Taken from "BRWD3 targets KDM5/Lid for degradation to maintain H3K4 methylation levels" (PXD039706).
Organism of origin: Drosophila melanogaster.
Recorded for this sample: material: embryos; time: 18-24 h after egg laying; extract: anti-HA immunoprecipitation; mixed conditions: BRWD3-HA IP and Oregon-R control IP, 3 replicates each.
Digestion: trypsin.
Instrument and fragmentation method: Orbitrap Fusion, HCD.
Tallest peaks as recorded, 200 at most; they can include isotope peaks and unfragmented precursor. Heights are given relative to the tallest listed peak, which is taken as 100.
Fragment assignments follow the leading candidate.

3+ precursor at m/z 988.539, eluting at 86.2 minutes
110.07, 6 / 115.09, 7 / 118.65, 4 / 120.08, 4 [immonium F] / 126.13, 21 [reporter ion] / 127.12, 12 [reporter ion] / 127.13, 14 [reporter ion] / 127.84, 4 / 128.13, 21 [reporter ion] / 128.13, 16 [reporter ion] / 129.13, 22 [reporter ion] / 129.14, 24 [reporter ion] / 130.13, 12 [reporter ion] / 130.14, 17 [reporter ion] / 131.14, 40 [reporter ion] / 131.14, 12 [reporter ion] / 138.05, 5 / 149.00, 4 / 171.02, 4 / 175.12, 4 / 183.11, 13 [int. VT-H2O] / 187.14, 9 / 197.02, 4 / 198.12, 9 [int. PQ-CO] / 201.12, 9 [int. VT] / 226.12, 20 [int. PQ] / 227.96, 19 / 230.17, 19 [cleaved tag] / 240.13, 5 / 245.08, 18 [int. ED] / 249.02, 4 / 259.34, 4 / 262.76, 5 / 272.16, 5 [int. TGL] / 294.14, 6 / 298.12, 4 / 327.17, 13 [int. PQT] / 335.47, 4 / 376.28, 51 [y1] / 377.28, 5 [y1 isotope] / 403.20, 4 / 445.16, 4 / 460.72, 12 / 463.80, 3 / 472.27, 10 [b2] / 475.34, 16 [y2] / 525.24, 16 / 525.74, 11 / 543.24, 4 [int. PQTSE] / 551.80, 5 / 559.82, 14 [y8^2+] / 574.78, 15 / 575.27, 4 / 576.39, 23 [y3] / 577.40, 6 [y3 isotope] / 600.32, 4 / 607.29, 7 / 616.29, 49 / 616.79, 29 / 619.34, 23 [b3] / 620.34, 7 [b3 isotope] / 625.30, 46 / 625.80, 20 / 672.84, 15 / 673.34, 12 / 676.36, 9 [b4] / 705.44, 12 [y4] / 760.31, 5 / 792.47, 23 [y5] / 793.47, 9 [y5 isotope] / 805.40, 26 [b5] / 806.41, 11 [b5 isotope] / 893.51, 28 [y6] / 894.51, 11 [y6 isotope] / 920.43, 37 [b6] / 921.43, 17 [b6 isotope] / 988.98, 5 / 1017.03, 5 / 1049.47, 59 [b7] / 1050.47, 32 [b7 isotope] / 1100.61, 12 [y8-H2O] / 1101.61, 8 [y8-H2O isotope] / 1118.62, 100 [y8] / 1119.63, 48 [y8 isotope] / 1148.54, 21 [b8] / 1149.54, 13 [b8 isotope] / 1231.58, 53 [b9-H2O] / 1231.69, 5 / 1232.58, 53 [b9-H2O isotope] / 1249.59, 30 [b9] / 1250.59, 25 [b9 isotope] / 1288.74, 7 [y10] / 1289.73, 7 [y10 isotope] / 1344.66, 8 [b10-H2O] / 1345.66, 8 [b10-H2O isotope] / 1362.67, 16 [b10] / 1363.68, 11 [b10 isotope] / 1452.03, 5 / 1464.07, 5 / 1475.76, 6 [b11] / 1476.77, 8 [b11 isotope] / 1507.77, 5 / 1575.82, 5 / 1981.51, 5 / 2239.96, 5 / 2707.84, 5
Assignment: [TMT6plex]-QNFGEDEVTIIVTGLPQTSETVK[TMT6plex] (confidence 99%)
Modified residues: a TMT 6/10/11-plex tag on the N-terminus and a TMT 6/10/11-plex tag on K23
Formula: C125[13C]8H217N29[15N]2O44
Monoisotopic mass: 2962.5905 Da
Explained intensity: 74%
Protein's organism: Drosophila melanogaster
Measured neutral mass: 2962.595 Da